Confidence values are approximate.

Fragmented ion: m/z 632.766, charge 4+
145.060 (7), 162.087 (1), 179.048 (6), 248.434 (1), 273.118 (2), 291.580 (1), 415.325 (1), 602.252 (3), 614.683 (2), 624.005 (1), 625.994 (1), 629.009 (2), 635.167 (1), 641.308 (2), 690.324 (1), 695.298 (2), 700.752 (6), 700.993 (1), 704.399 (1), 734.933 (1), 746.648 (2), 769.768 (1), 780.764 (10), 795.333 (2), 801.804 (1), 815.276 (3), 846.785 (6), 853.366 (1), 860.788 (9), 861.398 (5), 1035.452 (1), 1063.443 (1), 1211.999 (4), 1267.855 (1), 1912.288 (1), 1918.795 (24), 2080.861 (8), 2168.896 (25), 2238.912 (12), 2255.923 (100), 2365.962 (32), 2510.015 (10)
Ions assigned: none made
Likeliest peptide: no confident match
Precursor neutral mass: 2527.035 Da

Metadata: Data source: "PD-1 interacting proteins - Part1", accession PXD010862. Organism(s): Mus musculus. Proteins were cut into peptides with trypsin. Source instrument: Orbitrap Fusion Lumos. Peaks come from MaxQuant's processed lists, in which most multiply charged fragments are given as 1+.